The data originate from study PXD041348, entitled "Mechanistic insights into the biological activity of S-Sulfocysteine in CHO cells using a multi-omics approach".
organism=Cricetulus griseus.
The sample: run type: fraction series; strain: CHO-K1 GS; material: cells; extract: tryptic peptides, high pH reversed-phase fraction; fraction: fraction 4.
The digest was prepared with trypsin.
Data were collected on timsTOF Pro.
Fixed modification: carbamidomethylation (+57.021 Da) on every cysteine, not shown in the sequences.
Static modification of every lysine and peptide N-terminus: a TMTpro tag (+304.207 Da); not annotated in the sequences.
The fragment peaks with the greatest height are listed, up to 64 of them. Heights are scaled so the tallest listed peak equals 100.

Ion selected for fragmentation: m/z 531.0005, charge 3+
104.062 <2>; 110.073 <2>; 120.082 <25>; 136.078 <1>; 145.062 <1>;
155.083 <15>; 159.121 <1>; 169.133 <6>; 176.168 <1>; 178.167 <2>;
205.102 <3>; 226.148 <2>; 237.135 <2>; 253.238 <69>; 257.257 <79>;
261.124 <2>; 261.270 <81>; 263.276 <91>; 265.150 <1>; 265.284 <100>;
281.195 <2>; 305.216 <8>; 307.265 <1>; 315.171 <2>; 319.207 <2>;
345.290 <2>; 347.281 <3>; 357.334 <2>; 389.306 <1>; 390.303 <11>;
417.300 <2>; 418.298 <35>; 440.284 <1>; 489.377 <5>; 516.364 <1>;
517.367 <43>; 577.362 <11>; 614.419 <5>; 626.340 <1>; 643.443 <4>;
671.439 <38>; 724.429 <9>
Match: LVPGPVFGS[-18.0106]K
Reliability: strong
Modifications: dehydration on S9
Molecular formula: C64[13C]14H125N13[15N]4O17
Mass error: +0.4 ppm
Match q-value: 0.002
Organism: Cricetulus griseus
Order not shown by the fragments: P5-V6, G8-K10
Fragment assignments: [(577.362, "y3"), (724.429, "y4"), (418.298, "b1"), (517.367, "b2"), (614.419, "b3"), (671.439, "b4"), (390.303, "a1"), (643.443, "a4"), (120.082, "immonium F"), (305.216, "intact tag")]